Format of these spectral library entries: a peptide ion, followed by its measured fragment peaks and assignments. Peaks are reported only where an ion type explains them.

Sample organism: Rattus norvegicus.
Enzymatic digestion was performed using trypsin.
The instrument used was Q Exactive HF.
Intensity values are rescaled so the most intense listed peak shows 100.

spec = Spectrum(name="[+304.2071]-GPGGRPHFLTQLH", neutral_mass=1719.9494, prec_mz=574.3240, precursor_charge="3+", data=[(110.071,83,"Imm-H"),(120.081,9,"Imm-F"),(156.077,100,"y1"),(235.119,3,"internal PH"),(251.150,3,"y2-18"),(269.161,11,"y2"),(305.215,12,"cleaved tag"),(362.236,5,"b1"),(729.432,6,"b5"),(946.517,5,"b7-17"),(963.545,17,"b7"),(992.533,3,"y8"),(1082.618,8,"a8"),(1093.586,3,"b8-17"),(1110.613,19,"b8"),(1195.702,7,"a9"),(1223.695,16,"b9"),(1296.753,5,"a10"),(1306.734,30,"b10-18"),(1324.746,29,"b10"),(1424.808,31,"a11"),(1434.790,11,"b11-18"),(1452.803,61,"b11"),(1537.891,11,"a12"),(1565.892,11,"b12"),(1720.953,9,"p")])
ID confidence: 99%

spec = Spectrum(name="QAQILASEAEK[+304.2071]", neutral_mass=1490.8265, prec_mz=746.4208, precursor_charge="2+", data=[(172.108,7,"a2"),(182.093,13,"b2-18"),(183.076,8,"b2-17"),(199.181,3,"internal IL-28"),(200.103,30,"b2"),(214.155,10,"internal QI-28"),(227.176,4,"internal IL"),(242.150,12,"internal QI"),(305.215,9,"cleaved tag"),(310.151,21,"b3-18"),(311.135,72,"b3-17"),(313.187,16,"internal AQI"),(328.162,74,"b3"),(355.234,8,"internal QIL"),(413.251,7,"a4"),(423.235,16,"b4-18"),(424.219,30,"b4-17"),(426.271,8,"internal AQIL"),(441.246,20,"b4"),(451.320,48,"y1"),(536.319,6,"b5-18"),(537.303,11,"b5-17"),(554.330,5,"b5"),(562.352,4,"y2-18"),(580.363,36,"y2"),(607.356,4,"b6-18"),(608.340,3,"b6-17"),(625.368,3,"b6"),(651.400,58,"y3"),(762.432,7,"y4-18"),(780.443,33,"y4"),(849.465,6,"y5-18"),(867.475,95,"y5"),(920.501,9,"y6-18"),(938.512,100,"y6"),(1033.586,6,"y7-18"),(1051.597,66,"y7"),(1164.681,20,"y8"),(1292.743,3,"y9")])
ID confidence: 99%

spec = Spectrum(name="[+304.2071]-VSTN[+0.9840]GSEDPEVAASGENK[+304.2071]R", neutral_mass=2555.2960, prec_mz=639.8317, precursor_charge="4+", data=[(159.076,4,"internal AS"),(175.119,6,"y1"),(199.072,5,"internal TN[+0.9840]-18"),(199.108,10,"internal PE-28"),(217.082,4,"internal TN[+0.9840]"),(227.103,17,"internal PE"),(230.114,7,"internal AAS"),(305.215,4,"cleaved tag"),(326.171,5,"internal PEV"),(342.129,5,"internal EDP"),(376.288,4,"a1"),(404.283,19,"b1"),(491.315,10,"b2"),(574.352,6,"b3-18"),(592.363,8,"b3"),(689.379,3,"b4-18"),(707.390,20,"b4"),(764.412,21,"b5"),(823.450,4,"a6"),(833.432,15,"b6-18"),(851.442,16,"b6"),(907.530,5,"y5"),(962.476,5,"b7-18"),(980.489,5,"b7"),(994.560,11,"y6"),(1065.599,24,"y7"),(1077.499,6,"b8-18"),(1095.514,24,"b8"),(1136.635,53,"y8"),(1235.703,48,"y9"),(1346.736,7,"y10-18"),(1364.747,33,"y10"),(1443.783,7,"y11-18"),(1461.799,100,"y11"),(1576.826,15,"y12")])
ID confidence: 99%